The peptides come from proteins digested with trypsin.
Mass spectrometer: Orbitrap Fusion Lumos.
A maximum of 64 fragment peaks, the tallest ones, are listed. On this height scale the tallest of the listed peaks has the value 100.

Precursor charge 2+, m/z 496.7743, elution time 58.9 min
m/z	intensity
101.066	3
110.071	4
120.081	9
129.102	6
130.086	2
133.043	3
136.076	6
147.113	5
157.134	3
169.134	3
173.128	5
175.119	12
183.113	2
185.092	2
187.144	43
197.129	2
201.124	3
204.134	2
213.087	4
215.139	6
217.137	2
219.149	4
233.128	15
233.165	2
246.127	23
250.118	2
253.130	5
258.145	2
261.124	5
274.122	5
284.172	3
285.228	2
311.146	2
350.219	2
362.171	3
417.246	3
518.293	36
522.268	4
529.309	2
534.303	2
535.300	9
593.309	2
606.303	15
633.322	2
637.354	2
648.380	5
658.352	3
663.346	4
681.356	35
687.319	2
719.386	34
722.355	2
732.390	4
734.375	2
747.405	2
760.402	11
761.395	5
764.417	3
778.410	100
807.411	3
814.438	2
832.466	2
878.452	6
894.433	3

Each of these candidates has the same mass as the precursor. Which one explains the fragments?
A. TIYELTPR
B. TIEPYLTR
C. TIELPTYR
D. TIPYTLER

D

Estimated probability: 99%
Identified fragments: 175.119 y1; 417.246 y3; 518.293 y4; 681.356 y5; 778.410 y6; 215.139 b2; 663.346 y5-H2O; 760.402 y6-H2O; 197.129 b2-H2O; 187.144 a2; 233.128 internal PY-CO; 261.124 internal PY; 362.171 internal PYT; 136.076 immonium Y